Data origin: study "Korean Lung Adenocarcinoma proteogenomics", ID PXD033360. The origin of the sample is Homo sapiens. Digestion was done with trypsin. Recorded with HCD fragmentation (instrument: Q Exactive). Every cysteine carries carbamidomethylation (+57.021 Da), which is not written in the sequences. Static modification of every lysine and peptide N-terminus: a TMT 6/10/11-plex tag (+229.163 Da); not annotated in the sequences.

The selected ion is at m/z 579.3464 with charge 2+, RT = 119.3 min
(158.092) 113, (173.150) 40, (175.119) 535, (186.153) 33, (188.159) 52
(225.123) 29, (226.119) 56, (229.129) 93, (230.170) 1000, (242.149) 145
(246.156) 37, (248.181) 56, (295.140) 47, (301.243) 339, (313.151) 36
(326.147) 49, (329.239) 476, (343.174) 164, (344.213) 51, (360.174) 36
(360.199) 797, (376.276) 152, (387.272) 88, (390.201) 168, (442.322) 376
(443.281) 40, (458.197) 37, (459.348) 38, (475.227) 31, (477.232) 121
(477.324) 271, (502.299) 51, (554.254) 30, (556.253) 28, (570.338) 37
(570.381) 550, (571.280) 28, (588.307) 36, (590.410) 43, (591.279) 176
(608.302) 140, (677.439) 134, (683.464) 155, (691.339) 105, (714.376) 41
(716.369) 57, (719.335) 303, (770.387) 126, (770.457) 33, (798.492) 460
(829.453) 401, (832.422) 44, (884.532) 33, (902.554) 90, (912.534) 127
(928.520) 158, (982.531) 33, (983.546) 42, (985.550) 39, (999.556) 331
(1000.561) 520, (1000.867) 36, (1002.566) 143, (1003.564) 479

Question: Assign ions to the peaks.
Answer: 158.092 (y1-NH3), 175.119 (y1), 229.129 (y2-NH3), 230.170 (whole tag), 242.149 (LQ internal), 246.156 (y2), 301.243 (a1), 329.239 (b1), 343.174 (y3-NH3), 360.199 (y3), 442.322 (b2), 458.197 (y4-NH3), 475.227 (y4), 570.338 (p-H2O 2+), 570.381 (b3), 571.280 (y5-NH3), 588.307 (y5), 683.464 (b4), 716.369 (y6), 798.492 (b5), 829.453 (y7), 912.534 (b6)

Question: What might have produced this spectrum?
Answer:
1. VLQIDNAR, probability 0.99